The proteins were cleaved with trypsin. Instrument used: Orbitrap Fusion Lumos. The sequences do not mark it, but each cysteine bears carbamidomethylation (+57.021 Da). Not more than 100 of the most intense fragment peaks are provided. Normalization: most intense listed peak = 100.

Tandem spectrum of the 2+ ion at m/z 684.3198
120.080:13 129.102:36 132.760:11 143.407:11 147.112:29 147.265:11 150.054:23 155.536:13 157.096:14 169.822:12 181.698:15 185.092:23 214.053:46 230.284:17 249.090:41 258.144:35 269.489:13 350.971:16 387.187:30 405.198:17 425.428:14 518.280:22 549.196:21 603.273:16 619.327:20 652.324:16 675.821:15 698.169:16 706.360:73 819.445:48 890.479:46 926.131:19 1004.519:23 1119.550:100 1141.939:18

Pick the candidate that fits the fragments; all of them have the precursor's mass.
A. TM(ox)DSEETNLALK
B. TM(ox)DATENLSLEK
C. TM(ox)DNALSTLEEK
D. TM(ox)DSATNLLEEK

TM(ox)DNALSTLEEK, listed as C. b and y ions matched in the spectrum: 4 for A, 4 for B, 11 for C and 6 for D.

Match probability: 99%
Interpreted peaks: 129.102 [y1-H2O], 147.112 [y1], 185.092 [b2-CH4SO], 249.090 [b2], 258.144 [y2-H2O], 387.187 [y3-H2O], 405.198 [y3], 518.280 [y4], 549.196 [b5], 619.327 [y5], 652.324 [parent-CH4SO++], 706.360 [y6], 819.445 [y7], 890.479 [y8], 1004.519 [y9], 1119.550 [y10]